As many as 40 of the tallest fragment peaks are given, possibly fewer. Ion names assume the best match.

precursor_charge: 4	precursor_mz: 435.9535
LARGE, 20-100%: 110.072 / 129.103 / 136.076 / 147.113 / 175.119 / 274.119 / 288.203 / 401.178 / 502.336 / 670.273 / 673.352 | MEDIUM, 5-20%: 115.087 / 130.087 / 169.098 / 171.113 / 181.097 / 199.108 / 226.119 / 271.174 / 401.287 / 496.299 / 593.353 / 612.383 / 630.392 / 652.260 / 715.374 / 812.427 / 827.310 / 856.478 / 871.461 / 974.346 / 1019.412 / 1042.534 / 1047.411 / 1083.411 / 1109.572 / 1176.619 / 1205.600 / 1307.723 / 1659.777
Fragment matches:
175.119 y1
288.203 y2
401.287 y3
502.336 y4
630.392 y5
401.178 b3
827.310 b6
974.346 b7
271.174 y2-NH3
612.383 y5-H2O
1047.411 b8-CH4SO
110.072 immonium H
First choice: ERDC[Carbamidomethyl]HEM[Oxidation]HQTLLR
Est. probability: 0.99
Chemical formula: C69H113N25O24S2
Theoretical neutral mass: 1739.7832 Da
Error: +1.0 ppm
Matched intensity: 40%
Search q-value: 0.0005
Observed mass: 1739.785 Da

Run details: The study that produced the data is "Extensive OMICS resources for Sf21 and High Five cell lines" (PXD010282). Organisms in this study: Spodoptera frugiperda and Trichoplusia ni. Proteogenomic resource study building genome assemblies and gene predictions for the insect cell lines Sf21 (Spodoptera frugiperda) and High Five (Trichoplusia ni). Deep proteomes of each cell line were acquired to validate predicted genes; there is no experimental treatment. The sample: strain: Sf21; material: cells; extract: tryptic peptides, high pH reversed-phase prefractionated; method: MaxQuant Andromeda peak list, HCD FTMS. Protein digestion was performed with trypsin. Fragment peaks have been charge-reduced to 1+ wherever their charge could be determined.